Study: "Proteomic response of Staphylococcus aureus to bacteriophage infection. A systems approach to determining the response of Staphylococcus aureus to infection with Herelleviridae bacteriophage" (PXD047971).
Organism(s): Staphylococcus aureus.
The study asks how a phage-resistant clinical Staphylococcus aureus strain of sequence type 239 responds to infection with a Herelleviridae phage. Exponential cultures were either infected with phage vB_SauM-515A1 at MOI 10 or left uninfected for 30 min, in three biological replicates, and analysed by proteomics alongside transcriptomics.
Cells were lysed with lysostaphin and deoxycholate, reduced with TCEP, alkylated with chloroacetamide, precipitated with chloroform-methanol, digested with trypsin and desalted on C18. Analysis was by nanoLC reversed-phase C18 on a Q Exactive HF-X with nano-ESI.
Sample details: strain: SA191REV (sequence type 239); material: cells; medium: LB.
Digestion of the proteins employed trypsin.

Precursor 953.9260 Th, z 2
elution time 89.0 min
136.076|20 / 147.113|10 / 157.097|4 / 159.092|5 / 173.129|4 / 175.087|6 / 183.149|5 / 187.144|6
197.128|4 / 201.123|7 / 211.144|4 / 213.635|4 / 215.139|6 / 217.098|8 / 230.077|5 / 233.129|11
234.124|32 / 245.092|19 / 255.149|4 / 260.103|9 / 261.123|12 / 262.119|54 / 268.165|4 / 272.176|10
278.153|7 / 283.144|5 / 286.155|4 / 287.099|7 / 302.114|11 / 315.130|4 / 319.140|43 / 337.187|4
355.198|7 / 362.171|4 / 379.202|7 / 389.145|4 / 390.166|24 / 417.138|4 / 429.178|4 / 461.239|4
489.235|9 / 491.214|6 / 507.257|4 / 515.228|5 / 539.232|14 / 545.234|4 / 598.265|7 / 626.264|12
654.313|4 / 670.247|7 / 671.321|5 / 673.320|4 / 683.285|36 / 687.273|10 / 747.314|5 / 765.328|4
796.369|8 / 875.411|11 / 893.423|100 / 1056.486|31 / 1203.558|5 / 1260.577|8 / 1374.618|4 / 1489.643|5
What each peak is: 147.113 y1+ +K; 278.153 y2+ +M; 379.202 y3+ +T; 539.232 y4+ +C[+57.0215]; 626.264 y5+ +S; 683.285 y6+ +G; 796.369 y7+ +L; 893.423 y8+ +P; 1056.486 y9+ +Y; 1203.558 y10+ +F; 1260.577 y11+ +G; 1374.618 y12+ +N; 1489.643 y13+ +D; 262.119 b2+ +NF; 319.140 b3+ +G; 261.123 y2-NH3+; 362.171 y3-NH3+; 875.411 y8-H2O+; 245.092 b2-NH3+; 302.114 b3-NH3+; 515.228 b5-H2O+; 687.273 b7-NH3+; 234.124 a2+; 157.097 int. GV; 183.149 int. PL-CO; 211.144 int. PL; 230.077 int. DN; 268.165 int. PLG; 287.099 int. DNG; 355.198 int. PLGS; 136.076 immonium Y
Top candidate: NFGVDNGFYPLGSC[+57.0215]TMK (very strong)
Mods: carbamidomethylation on C14 | Error: -0.8 ppm | Explained intensity: 72% | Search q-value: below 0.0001 | Protein: Probable glycine dehydrogenase (decarboxylating) subunit 2 (gcvPB, P64219) | Location: 67-83 | Protein's organism: Staphylococcus aureus | Precursor neutral mass: 1905.837 Da